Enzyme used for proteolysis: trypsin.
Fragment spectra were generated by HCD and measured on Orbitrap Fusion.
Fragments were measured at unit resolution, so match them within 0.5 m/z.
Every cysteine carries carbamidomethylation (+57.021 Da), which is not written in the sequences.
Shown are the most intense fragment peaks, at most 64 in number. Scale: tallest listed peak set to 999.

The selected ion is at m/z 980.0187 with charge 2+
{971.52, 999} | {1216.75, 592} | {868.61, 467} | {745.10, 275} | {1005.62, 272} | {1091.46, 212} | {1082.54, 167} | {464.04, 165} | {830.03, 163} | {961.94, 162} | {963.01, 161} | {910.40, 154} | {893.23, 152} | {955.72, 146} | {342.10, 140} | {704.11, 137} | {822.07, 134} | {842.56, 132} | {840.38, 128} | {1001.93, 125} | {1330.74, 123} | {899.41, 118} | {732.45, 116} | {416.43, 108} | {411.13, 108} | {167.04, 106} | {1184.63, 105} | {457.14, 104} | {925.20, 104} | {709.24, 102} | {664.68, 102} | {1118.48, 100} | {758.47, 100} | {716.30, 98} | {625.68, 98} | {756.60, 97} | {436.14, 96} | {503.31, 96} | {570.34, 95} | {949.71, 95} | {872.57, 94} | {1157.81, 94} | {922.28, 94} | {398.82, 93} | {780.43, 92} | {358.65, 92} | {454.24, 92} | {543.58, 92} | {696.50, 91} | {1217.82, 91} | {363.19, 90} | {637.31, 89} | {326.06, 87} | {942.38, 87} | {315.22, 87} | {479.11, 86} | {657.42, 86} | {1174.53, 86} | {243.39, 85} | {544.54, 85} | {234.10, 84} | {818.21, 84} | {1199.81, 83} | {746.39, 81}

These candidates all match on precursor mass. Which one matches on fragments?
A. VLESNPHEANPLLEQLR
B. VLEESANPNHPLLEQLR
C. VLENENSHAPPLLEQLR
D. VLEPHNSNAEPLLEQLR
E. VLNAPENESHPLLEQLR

Candidate B.

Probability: 99%
Fragment annotation:
b3: 342.10
y3: 416.43
y8^2+: 503.31
y13^2+: 745.10
b8: 840.38
y7: 868.61
y8: 1005.62
b10: 1091.46
y10: 1216.75
y10 isotope: 1217.82
y11: 1330.74